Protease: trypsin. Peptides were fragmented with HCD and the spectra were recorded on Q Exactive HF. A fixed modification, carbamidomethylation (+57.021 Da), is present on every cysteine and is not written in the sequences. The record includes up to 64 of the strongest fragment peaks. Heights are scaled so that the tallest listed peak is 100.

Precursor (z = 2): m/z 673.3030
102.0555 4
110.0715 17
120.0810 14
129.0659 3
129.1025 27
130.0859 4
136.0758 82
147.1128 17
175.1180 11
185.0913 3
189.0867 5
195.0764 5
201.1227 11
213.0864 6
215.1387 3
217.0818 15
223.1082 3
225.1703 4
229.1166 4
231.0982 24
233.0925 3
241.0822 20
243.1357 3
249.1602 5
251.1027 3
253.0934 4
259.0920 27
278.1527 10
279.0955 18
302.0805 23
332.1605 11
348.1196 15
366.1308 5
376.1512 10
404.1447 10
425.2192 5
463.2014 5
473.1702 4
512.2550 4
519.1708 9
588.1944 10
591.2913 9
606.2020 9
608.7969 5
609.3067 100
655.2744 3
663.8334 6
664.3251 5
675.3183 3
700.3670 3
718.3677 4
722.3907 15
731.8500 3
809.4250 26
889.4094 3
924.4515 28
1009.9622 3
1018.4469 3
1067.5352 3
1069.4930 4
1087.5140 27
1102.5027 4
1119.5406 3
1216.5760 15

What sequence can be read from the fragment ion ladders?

Precursor at m/z 673.3030 and 2+, hence neutral mass 1344.591 Da.

y ions in order from the C-terminus, measured from water plus a proton (19.018):
y1 147.1128: +128.0950 = K
y2 278.1527: +131.0399 = M
y3 425.2192: +147.0665 = F
y4 512.2550: +87.0358 = S
y5 609.3067: +97.0517 = P
y6 722.3907: +113.0840 = L/I
y7 809.4250: +87.0343 = S
y8 924.4515: +115.0265 = D
y9 1087.5140: +163.0625 = Y
Delta (MH+ - last y): 258.08 = a gap consistent with E + E

These steps get as far as <gap 258.08>YDSLPSFMK, leaving the gaps open. Each L may be isoleucine.

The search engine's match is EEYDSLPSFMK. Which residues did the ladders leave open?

258.08: EE, 258.085 by calculation
Peptide mass: 1344.591 Da (calculated).

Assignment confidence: 99%
Explained peaks: 102.0555: a(1) | 120.0810: immonium F | 129.1025: y(1)-H2O | 130.0859: y(1)-NH3 | 136.0758: immonium Y | 147.1128: y(1) | 185.0913: int PS | 201.1227: int SL | 231.0982: a(2) | 241.0822: b(2)-H2O | 251.1027: int YD-CO | 259.0920: b(2) | 278.1527: y(2) | 279.0955: int YD | 332.1605: int PSF | 348.1196: int YDS-H2O | 366.1308: int YDS | 404.1447: b(3)-H2O | 425.2192: y(3) | 463.2014: int PSFM | 512.2550: y(4) | 519.1708: b(4)-H2O | 591.2913: y(5)-H2O | 606.2020: b(5)-H2O | 609.3067: y(5) | 722.3907: y(6) | 809.4250: y(7) | 924.4515: y(8) | 1069.4930: y(9)-H2O | 1087.5140: y(9)